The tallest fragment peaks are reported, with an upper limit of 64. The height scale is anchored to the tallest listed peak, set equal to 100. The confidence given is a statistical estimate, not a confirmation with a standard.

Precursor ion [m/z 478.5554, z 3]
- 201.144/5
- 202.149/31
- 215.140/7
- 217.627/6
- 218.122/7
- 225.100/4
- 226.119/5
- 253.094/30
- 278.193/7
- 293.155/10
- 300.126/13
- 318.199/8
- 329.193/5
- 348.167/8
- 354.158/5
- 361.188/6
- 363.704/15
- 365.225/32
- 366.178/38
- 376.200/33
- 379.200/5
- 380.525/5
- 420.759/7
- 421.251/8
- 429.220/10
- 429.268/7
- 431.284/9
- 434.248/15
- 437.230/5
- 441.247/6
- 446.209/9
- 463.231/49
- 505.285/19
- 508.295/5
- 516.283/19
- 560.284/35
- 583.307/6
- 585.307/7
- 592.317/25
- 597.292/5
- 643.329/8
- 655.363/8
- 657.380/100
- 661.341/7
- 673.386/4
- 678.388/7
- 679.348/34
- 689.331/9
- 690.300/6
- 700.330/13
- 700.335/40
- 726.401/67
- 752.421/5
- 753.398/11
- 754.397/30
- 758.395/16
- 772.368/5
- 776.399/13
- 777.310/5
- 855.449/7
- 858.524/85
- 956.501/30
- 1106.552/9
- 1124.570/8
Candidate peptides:
1. DHLPPPSSAS[+79.9663]PSR[+6.0201] (near certain, 98%)
Molecular formula: C51[13C]6H91N18O23P
Calculated mass: 1432.6443 Da
Mass error: +0.0 ppm
Explained intensity: 31%
Cleavages seen: 6 of 12
Source protein: UV-stimulated scaffold protein A (UVSSA, Q2YD98)
Protein positions: 469-481
Protein's organism: Homo sapiens
Order taken from the database: D1-H2, P6-S7, S8-S10, P11-R13
Marked peaks: 365.225 (y(3)), 690.300 (y(6)), 253.094 (b(2)), 366.178 (b(3)), 463.231 (b(4)), 560.284 (b(5)), 434.248 (y(4)-H3PO4), 217.627 (y(4)-H3PO4++), 505.285 (y(5)-H3PO4), 592.317 (y(6)-H3PO4), 679.348 (y(7)-H3PO4), 776.399 (y(8)-H3PO4), 437.230 (y(9)-H3PO4++), 348.167 (b(3)-H2O), 225.100 (a(2)), 379.200 (int. PPPS)

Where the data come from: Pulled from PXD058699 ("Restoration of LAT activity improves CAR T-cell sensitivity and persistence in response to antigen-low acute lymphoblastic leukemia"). organism=Homo sapiens. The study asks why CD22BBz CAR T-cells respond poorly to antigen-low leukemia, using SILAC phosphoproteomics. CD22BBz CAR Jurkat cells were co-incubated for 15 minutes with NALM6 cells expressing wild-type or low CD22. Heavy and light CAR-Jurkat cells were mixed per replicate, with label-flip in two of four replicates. For digestion, trypsin was used. The instrument in this experiment was Q Exactive HF-X. Peaks come from MaxQuant's processed lists, in which most multiply charged fragments are given as 1+.